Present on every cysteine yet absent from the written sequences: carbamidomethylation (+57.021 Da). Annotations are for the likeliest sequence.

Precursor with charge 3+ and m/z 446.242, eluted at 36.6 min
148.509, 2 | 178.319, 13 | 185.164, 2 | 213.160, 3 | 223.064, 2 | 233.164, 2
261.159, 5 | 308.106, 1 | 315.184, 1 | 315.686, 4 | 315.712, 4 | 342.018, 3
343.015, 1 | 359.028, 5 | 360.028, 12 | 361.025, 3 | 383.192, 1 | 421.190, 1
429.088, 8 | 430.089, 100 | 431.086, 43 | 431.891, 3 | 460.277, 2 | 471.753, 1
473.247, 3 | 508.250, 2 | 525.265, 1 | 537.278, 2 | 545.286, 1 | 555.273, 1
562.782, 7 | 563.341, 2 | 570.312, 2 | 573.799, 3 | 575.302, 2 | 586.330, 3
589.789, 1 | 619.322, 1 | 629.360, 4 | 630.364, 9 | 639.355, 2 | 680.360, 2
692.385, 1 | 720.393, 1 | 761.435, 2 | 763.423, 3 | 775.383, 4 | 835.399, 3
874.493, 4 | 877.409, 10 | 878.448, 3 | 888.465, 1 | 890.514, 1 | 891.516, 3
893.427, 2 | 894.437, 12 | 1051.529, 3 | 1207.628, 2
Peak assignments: 185.16 is a(2), 213.16 is b(2), 460.28 is c(4), 562.78 is y(9)^2+, 563.34 is z(4), 575.30 is c(5), 619.32 is y(10)^2+, 692.39 is z(5), 761.44 is y(6)-H2O, 763.42 is z(6), 775.38 is c(7), 878.45 is z(7), 888.47 is c(8), 1051.53 is c(9), 1207.63 is c(10)
Top candidate: VLETDAELYRK (90%)
Chemical formula: C59H97N15O20; Matched intensity: 12%; Bond coverage: 9 of 10; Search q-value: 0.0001; Order not fixed by the main ion series: E3-T4

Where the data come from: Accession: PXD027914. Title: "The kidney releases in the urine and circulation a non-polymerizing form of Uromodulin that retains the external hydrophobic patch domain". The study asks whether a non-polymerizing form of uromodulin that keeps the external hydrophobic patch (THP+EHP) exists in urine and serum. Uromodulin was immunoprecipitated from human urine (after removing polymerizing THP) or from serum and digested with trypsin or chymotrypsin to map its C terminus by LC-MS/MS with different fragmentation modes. Experimental condition: organism: Homo sapiens; method: Orbitrap Fusion Lumos, trypsin digest, EThcD. The protein sample was treated with trypsin for digestion. Fragmented using EThcD.